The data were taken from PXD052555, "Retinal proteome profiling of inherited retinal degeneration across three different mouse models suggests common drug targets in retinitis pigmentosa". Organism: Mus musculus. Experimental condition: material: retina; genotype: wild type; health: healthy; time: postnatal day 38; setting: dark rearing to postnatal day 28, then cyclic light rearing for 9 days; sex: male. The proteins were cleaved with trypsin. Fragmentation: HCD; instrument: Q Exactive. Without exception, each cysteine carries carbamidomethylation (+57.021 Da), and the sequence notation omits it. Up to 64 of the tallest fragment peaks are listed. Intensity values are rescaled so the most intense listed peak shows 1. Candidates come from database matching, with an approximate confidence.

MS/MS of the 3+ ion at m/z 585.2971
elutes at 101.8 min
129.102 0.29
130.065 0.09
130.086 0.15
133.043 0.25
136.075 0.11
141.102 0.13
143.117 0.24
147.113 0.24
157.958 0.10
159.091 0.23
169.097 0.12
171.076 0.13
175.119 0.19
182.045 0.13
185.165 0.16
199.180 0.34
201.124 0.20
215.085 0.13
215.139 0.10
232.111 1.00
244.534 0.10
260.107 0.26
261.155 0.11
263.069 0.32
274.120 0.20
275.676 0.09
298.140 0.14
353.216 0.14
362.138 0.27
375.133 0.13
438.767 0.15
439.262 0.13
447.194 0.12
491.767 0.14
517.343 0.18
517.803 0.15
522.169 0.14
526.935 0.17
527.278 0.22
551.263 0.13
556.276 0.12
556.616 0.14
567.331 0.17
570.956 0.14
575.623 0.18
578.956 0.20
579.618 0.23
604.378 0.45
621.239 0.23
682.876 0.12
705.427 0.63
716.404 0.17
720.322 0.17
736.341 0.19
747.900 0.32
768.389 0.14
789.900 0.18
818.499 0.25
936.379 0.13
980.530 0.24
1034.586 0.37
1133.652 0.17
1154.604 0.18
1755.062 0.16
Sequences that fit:
#1 CVDM[+15.9949]VVSELTSTIRK 99%
Molecular formula: C72H128N20O26S2; Matched intensity: 48%; Bonds covered: 10 of 14; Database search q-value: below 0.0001; Protein's organism: Mus musculus; Measured neutral mass: 1752.869 Da; Stretches of unproven order: C1-V2, S7-E8, T12-R14
Fragment ions: [(147.113, "y1"), (517.343, "y4"), (604.378, "y5"), (705.427, "y6"), (353.216, "y6^2"), (1034.586, "y9"), (1133.652, "y10"), (567.331, "y10^2"), (747.900, "y13^2"), (260.107, "b2"), (375.133, "b3"), (522.169, "b4"), (621.239, "b5"), (936.379, "b8"), (129.102, "y1-H2O"), (130.086, "y1-NH3"), (133.043, "a1"), (232.111, "a2"), (579.618, "precursor-NH3^3"), (215.139, "LT internal"), (263.069, "DM[+15.9949] internal"), (362.138, "VDM[+15.9949] internal")]